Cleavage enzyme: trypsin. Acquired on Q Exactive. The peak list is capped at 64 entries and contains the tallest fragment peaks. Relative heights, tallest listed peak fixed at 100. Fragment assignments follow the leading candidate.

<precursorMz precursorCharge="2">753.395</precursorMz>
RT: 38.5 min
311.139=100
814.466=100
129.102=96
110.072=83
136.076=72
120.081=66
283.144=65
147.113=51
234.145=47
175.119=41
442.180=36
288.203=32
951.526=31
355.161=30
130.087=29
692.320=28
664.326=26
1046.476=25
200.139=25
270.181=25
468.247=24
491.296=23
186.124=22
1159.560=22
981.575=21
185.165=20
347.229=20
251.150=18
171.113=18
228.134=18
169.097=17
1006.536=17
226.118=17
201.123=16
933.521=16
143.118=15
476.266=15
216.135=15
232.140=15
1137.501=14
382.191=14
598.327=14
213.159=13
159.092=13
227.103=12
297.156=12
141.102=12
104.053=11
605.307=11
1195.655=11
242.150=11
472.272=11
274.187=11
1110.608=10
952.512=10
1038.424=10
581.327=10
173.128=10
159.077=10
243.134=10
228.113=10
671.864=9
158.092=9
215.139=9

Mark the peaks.
m/z 104.05: immonium M
m/z 110.07: immonium H
m/z 120.08: immonium F
m/z 129.10: y1-H2O+
m/z 130.09: y1-NH3+
m/z 136.08: immonium Y
m/z 147.11: y1+
m/z 173.13: internal LS-CO
m/z 201.12: internal LS
m/z 216.14: y2-H2O+
m/z 227.10: internal PE
m/z 234.15: y2+
m/z 242.15: internal QI
m/z 251.15: internal LH
m/z 283.14: a2+
m/z 311.14: b2+
m/z 347.23: y3+
m/z 355.16: internal PEQ
m/z 382.19: internal MLH
m/z 442.18: b3+
m/z 468.25: internal PEQI
m/z 476.27: y8++
m/z 581.33: internal PEQIL
m/z 598.33: y10++
m/z 664.33: a5+
m/z 671.86: y11++
m/z 692.32: b5+
m/z 814.47: y7+
m/z 933.52: y8-H2O+
m/z 951.53: y8+
m/z 1046.48: b8+
m/z 1159.56: b9+
m/z 1195.66: y10+

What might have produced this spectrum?
YFMLHPEQILSK [99%]

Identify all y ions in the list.
y1, y2, y3, y7, y8, y10 and y11.

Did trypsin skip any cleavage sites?
No missed sites.

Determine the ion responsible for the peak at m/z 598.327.
You are looking at y10++ at m/z 598.327, which corresponds to the last 10 residues (MLHPEQILSK), charge 2+.

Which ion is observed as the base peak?
That peak, m/z 311.139, is b2+: the first 2 residues (YF), charge 1+.